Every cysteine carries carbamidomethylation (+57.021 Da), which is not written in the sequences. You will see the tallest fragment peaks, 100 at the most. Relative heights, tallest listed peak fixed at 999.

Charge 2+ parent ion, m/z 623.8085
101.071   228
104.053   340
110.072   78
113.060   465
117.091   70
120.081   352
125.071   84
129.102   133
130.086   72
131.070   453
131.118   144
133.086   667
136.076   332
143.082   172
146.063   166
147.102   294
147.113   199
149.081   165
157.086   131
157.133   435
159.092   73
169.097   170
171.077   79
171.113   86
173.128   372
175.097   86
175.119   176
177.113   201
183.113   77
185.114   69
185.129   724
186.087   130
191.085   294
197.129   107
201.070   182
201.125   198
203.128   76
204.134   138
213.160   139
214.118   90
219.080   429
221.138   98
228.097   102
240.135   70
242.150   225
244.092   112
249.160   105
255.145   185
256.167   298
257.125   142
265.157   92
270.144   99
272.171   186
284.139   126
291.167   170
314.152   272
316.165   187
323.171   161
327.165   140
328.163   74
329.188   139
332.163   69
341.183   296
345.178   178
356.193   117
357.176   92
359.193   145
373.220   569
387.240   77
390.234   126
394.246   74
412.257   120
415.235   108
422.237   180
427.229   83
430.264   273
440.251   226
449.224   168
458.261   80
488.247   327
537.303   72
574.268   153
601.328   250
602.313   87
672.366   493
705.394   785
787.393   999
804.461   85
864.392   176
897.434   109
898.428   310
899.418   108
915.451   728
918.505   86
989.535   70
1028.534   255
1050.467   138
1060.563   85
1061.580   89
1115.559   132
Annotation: 175.12 is y1 +R; 272.17 is y2 +P; 373.22 is y3 +T; 488.25 is y4 +D; 601.33 is y5 +I; 672.37 is y6 +A; 787.39 is y7 +D; 915.45 is y8 +Q; 1028.53 is y9 +I; 1115.56 is y10 +S; 219.08 is b2 +MS; 332.16 is b3 +I; 255.15 is y2-NH3; 356.19 is y3-NH3; 897.43 is y8-H2O; 898.43 is y8-NH3; 449.22 is y8-H2O^2+; 201.07 is b2-H2O; 314.15 is b3-H2O; 191.09 is a2; 357.18 is internal-IQD; 101.07 is immonium Q; 104.05 is immonium M
Top candidate: MSIQDAIDTPR 99%
Mods: none; Formula: C51H87N15O19S; Backbone bonds with an ion: 10 of 10; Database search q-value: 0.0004; Precursor neutral mass: 1245.602 Da; Order not shown by the fragments: none

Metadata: enzyme=trypsin. Mass spectrometer Q Exactive HF, fragmentation HCD.